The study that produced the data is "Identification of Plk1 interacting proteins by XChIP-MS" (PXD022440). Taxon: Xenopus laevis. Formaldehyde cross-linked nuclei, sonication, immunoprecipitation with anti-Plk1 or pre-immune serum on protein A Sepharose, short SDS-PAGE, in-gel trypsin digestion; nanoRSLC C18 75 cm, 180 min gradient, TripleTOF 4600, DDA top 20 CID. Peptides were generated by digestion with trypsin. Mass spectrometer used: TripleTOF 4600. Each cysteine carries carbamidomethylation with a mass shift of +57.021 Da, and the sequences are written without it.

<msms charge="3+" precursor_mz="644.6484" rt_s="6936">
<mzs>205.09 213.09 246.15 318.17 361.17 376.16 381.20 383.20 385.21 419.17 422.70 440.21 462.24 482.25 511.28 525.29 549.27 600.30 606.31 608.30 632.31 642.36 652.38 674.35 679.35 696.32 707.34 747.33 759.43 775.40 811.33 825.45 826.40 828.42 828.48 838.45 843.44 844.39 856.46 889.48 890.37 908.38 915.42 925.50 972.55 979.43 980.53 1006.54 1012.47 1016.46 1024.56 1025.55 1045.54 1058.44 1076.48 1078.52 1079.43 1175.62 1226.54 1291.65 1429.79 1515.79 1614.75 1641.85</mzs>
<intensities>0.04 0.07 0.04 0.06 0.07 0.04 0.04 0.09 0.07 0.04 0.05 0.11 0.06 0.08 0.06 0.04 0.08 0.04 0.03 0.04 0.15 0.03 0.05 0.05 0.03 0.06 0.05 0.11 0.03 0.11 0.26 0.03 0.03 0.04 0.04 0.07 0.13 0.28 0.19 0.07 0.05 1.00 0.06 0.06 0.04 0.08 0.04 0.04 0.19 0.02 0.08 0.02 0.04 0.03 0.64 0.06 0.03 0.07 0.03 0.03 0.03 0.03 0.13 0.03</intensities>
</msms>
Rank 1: GFIGPGIDVPAPDM(ox)STGER - 90%
Precursor error: +7.2 ppm
Intensity explained: 58%
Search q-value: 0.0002
Peak labels: 385.21: GIDV internal; 462.24: y_4; 511.28: b_6-H2O; 549.27: y_5; 632.31: y_6-CH4SO; 642.36: b_7; 811.33: y_7; 838.45: b_9-H2O; 844.39: y_8-CH4SO; 856.46: b_9; 890.37: y_8-H2O; 908.38: y_8; 915.42: y_9-CH4SO; 979.43: y_9; 1006.54: b_11-H2O; 1024.56: b_11; 1058.44: y_10-H2O; 1076.48: y_10; 1614.75: y_16